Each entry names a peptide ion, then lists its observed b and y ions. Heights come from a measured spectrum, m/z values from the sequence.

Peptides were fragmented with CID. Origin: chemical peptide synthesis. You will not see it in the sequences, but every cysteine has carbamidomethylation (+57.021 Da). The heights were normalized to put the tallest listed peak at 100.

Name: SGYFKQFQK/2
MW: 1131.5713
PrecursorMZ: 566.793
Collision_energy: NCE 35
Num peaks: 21
275.171 10 y2
292.147 1 b5^2+
308.124 56 b3
339.700 3 y5^2+
356.177 1 b6^2+
413.235 29 y6^2+
422.240 35 y3
429.711 6 b7^2+
455.193 16 b4
493.740 4 b8^2+
494.766 100 y7^2+
523.277 34 y8^2+
550.298 59 y4
583.287 8 b5
678.393 76 y5
711.346 37 b6
825.462 93 y6
858.414 32 b7
986.473 59 b8
988.525 8 y7
1045.547 1 y8

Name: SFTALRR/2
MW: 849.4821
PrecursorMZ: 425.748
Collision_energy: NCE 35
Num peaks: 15
175.119 93 y1
235.108 47 b2
258.174 13 y4^2+
308.698 56 y5^2+
331.220 12 y2
336.155 21 b3
338.692 1 b6^2+
382.232 19 y6^2+
407.193 11 b4
444.304 17 y3
515.341 25 y4
520.277 4 b5
616.389 39 y5
676.378 100 b6
763.457 1 y6

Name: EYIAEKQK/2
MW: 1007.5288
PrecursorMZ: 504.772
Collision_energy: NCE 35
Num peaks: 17
147.113 2 y1
275.171 9 y2
293.113 12 b2
302.177 4 y5^2+
358.719 12 y6^2+
403.266 16 y3
406.197 7 b3
431.719 8 b7^2+
440.250 18 y7^2+
477.234 100 b4
532.309 13 y4
603.346 33 y5
606.277 7 b5
716.430 24 y6
734.372 3 b6
862.430 10 b7
879.493 4 y7